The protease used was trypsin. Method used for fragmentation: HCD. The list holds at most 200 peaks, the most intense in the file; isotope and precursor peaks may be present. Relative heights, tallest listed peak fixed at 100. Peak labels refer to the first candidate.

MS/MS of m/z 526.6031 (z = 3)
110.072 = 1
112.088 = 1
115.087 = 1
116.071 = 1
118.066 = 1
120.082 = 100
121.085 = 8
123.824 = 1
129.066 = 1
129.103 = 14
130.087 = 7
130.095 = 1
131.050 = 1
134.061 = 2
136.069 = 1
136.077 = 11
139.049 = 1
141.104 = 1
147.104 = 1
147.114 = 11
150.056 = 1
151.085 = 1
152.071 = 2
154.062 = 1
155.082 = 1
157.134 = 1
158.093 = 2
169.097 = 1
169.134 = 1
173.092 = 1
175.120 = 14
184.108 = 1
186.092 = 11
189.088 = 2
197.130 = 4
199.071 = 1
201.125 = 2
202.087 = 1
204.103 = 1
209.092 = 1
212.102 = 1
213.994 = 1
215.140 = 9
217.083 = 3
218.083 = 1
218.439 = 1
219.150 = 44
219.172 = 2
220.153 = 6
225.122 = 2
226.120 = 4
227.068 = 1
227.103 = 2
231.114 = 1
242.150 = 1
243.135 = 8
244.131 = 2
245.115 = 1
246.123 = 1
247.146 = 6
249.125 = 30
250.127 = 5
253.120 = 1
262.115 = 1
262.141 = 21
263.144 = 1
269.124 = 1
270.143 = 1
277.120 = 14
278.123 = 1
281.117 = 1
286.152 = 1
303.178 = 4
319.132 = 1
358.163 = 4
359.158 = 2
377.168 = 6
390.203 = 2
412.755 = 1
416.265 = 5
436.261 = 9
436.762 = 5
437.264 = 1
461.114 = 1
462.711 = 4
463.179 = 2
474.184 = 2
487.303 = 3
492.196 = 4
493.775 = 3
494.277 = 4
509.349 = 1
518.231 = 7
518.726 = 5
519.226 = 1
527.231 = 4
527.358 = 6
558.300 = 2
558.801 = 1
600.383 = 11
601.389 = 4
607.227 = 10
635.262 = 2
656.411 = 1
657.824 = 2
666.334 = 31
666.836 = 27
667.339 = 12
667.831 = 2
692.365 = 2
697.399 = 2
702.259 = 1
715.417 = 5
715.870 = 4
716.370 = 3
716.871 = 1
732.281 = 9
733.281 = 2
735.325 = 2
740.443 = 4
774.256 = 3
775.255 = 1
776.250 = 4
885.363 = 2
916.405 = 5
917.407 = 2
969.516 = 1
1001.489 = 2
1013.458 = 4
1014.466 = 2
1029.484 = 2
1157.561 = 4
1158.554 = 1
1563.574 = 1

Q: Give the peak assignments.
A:
175.120 y1
303.178 y2
416.265 y3
487.303 y4
600.383 y5
715.417 y6
436.261 y7 2+
666.334 y11 2+
715.870 y12 2+
247.146 b2
158.093 y1-NH3
286.152 y2-NH3
697.399 y6-H2O
657.824 y11-NH3 2+
219.150 a2
189.088 internal SE-CO
199.071 internal SE-H2O
217.083 internal SE
242.150 internal LQ
112.088 imm R-NH3
120.082 imm F
121.085 imm F iso1
220.153 a2 iso1
436.762 y7 2+ iso1
437.264 y7 2+ iso2
601.389 y5 iso1
666.836 y11 2+ iso1
667.339 y11 2+ iso2
716.370 y12 2+ iso1
716.871 y12 2+ iso2

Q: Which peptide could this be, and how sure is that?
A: {"FVDSEQ(deam)RDLALQR": 0.99}

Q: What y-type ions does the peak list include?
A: y1, y2, y3, y4, y5, y6, y7, y11 and y12.

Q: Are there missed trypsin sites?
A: Yes, 1: after R7.